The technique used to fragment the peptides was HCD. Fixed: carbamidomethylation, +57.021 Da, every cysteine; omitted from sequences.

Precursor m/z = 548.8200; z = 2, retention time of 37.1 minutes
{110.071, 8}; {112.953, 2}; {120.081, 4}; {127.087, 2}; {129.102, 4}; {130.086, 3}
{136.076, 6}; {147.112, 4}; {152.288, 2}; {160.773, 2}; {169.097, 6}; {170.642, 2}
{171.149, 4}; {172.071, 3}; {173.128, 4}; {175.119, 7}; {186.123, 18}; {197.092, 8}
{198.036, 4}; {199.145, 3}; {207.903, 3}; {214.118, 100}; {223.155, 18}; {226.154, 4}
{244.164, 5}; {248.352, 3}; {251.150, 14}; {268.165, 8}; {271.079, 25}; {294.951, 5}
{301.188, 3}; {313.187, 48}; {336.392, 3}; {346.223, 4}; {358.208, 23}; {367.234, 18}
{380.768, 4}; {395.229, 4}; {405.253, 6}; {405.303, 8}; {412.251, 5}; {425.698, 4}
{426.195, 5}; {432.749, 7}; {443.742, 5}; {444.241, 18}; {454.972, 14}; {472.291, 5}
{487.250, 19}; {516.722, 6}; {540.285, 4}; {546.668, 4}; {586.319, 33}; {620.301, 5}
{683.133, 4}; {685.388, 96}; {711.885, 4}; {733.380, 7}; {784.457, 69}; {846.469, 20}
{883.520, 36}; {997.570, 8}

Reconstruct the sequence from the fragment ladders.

The precursor m/z of 548.8200 at charge 2+ translates to a neutral mass of 1095.625 Da.

Take water plus a proton (19.018) as the start and read the y series from the C-terminus:
y1 147.112: +128.094 = K
y2 244.164: +97.052 = P
y3 301.188: +57.024 = G
y4 358.208: +57.020 = G
y5 487.250: +129.042 = E
y6 586.319: +99.069 = V
y7 685.388: +99.069 = V
y8 784.457: +99.069 = V
y9 883.520: +99.063 = V
y10 997.570: +114.050 = N
Last y -> MH+ (whole peptide): 99.06 = V

b-ion series, N-terminus onward, starting at 1.007 (a proton):
b2 214.118: +213.111 = a gap that fits G + R, or N + V (order open)
b3 313.187: +99.069 = V
b4 412.251: +99.064 = V

VNVVVVEGGPK is the matched peptide, and its calculated mass is 1095.629 Da.

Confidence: 99%
Fragment annotation:
147.112,y1
244.164,y2
301.188,y3
358.208,y4
487.250,y5
586.319,y6
685.388,y7
784.457,y8
883.520,y9
997.570,y10
214.118,b2
313.187,b3
412.251,b4
129.102,y1-H2O
130.086,y1-NH3
226.154,y2-H2O
197.092,b2-NH3
395.229,b4-NH3
186.123,a2
171.149,int. VV-CO
199.145,int. VV